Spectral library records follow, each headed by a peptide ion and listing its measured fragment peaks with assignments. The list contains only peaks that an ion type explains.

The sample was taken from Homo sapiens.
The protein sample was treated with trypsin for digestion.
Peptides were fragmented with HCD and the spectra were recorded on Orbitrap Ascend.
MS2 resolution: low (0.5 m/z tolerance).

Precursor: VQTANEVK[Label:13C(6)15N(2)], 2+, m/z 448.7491
137.05 : 359 = y1-H2O / 155.10 : 206 = y1 / 211.13 : 274 = b2-NH3 / 228.12 : 170 = b2 / 254.13 : 226 = y2 / 497.24 : 206 = y4
652.35 : 111 = y6-NH3 / 669.37 : 1000 = y6 / 780.42 : 315 = y7-NH3 / 797.51 : 165 = y7
Confidence: high, 99%

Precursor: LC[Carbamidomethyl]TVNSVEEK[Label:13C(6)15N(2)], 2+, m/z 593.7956
137.09 : 68 = y1-H2O / 155.05 : 109 = y1 / 246.09 : 83 = a2 / 274.12 : 229 = b2 / 284.12 : 229 = y2 / 375.22 : 76 = b3
395.14 : 173 = y3-H2O / 413.25 : 151 = y3 / 512.29 : 87 = y4 / 528.35 : 88 = y9-H2O 2+ / 537.12 : 112 = y9 2+ / 584.88 : 98 = parent-H2O 2+
599.34 : 175 = y5 / 696.31 : 54 = y6-NH3 / 713.37 : 467 = y6 / 812.42 : 451 = y7 / 913.50 : 1000 = y8 / 1055.48 : 60 = y9-H2O
1073.57 : 201 = y9
Confidence: high, 99%

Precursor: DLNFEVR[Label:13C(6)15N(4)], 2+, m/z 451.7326
120.09 : 93 = imm. F / 185.10 : 178 = y1 / 201.09 : 1000 = a2 / 266.22 : 42 = y2-H2O / 284.20 : 342 = y2 / 325.10 : 156 = b3-H2O
343.19 : 293 = b3 / 395.26 : 56 = y3-H2O / 413.23 : 128 = y3 / 560.33 : 336 = y4 / 656.43 : 51 = y5-H2O / 657.38 : 293 = y5-NH3
674.38 : 914 = y5 / 675.35 : 44 = y5 13C / 770.51 : 55 = y6-NH3
Confidence: high, 99%